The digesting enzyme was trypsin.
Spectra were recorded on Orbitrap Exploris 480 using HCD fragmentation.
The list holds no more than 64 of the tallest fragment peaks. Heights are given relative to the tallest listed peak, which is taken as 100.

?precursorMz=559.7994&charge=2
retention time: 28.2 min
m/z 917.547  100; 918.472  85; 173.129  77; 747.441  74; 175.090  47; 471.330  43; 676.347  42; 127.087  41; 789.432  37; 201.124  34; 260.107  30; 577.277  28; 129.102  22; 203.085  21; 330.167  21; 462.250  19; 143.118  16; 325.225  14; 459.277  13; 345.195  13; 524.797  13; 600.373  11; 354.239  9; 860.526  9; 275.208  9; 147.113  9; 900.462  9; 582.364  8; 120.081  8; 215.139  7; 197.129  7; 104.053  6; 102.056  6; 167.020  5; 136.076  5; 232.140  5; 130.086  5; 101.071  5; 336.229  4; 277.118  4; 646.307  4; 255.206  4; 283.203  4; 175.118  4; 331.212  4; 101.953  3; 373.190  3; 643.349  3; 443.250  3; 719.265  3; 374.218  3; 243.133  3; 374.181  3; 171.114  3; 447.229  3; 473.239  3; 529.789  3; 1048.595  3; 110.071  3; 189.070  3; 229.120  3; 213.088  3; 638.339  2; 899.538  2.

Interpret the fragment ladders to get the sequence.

Precursor (2+) at m/z 559.7994: neutral mass 1117.584 Da.

Start at 19.018 (water plus a proton) and follow the y series from the C-terminus:
y1 175.118: +156.100 = R
y2 232.140: +57.022 = G
y3 331.212: +99.072 = V
y4 462.250: +131.038 = M
y5 577.277: +115.027 = D
y6 676.347: +99.070 = V
y7 789.432: +113.085 = L/I
y8 918.472: +129.040 = E
Final y -> MH+: 200.12 = possibly L/I + S, or T + V

b series, N-terminal end first, starting from the mass of a proton (1.007):
b2 201.124: +200.117 = possibly L/I + S, or T + V
b3 330.167: +129.043 = E
b4 443.250: +113.083 = L/I

That gives <200.117>ELVDMVGR; these steps do not settle the rest. I and L are not distinguished.

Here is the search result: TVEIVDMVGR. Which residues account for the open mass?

Gap 200.117 -> TV (200.116)
Its calculated mass is 1117.580 Da, and the precursor gives 1117.584.

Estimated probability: 0.99
Marked peaks:
mz,ion
102.056,E immonium
104.053,M immonium
173.129,a2
175.118,y1
201.124,b2
232.140,y2
330.167,b3
331.212,y3
443.250,b4
462.250,y4
577.277,y5
676.347,y6
789.432,y7
900.462,y8-H2O
918.472,y8